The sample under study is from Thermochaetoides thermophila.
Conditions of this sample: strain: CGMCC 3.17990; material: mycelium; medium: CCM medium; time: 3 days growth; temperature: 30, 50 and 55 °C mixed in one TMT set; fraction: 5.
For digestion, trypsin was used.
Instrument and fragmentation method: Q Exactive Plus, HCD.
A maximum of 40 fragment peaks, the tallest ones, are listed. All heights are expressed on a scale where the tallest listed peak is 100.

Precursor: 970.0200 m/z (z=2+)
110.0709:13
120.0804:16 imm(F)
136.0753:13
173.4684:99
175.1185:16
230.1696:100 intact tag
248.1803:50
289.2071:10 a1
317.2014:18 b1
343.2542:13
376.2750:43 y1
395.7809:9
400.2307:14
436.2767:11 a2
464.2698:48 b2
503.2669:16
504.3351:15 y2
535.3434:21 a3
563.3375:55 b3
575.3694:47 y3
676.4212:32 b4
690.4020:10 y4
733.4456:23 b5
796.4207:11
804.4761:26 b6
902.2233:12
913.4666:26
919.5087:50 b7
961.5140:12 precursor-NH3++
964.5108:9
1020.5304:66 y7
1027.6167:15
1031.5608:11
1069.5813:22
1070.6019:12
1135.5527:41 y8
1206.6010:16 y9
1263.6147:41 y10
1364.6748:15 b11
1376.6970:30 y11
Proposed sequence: [+229.1629]-SFVLGAN[+0.9840]GSWDAQK[+229.1629] (confidence 99%)
Chemical formula: C82[13C]8H137N19[15N]2O26
Calculated mass: 1938.0253 Da
Intensity explained: 67%
Backbone bonds with an ion: 11 of 13
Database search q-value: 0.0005
Protein match: glycogenin glucosyltransferase (CTHT_0028360, G0S7J4)
Protein positions: 280-293
Protein's organism: Chaetomium thermophilum
Precursor neutral mass: 1938.025 Da
Order not fixed by the main ion series: G8-W10